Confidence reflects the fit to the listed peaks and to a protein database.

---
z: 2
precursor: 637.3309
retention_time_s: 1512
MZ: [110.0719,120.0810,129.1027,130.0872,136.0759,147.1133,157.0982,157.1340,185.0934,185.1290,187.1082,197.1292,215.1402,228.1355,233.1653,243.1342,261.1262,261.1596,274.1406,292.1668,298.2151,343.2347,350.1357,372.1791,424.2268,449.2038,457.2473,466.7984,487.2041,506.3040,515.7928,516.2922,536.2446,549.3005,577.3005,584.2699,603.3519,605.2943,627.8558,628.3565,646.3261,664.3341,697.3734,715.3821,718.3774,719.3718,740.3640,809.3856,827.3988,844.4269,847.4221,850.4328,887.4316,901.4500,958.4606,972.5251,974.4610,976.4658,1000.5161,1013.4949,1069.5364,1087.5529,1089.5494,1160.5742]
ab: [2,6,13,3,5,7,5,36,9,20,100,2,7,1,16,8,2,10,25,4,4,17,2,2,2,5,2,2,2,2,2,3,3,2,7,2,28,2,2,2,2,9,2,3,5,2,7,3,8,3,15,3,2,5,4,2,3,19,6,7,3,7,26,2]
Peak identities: 187.11: y2 | 274.14: y3 | 850.43: y8 | 1013.49: y9 | 1160.57: y10 | 261.16: b2 | 424.23: b3 | 715.38: b5 | 844.43: b6 | 901.45: b7 | 1000.52: b8 | 1087.55: b9 | 697.37: b5-H2O | 827.40: b6-NH3 | 1069.54: b9-H2O | 233.17: a2 | 972.53: a8 | 129.10: int(GV-CO) | 157.10: int(GV) | 185.09: int(SP) | 292.17: int(YK) | 350.14: int(YEG) | 449.20: int(YEGV) | 584.27: int(YKYE) | 120.08: imm. F | 136.08: imm. Y
Proposed sequence: IFYKYEGVSPA (very high)
Modified residues: none
Formula: C62H88N12O17
Theoretical neutral mass: 1272.6390 Da
Matched intensity: 49%
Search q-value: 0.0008
Order taken from the database: K4-Y5, P10-A11

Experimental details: Sample origin: Desulfofundulus sp. TPOSR. Sample conditions: strain: TPOSR (DSM 110707); genome: GCF_011393055.1; material: cells; treatment: lactate (20 mM) as electron donor; time: mid-exponential phase. Digestion of the proteins employed trypsin. Which instrument and fragmentation? Orbitrap Exploris 480 and HCD.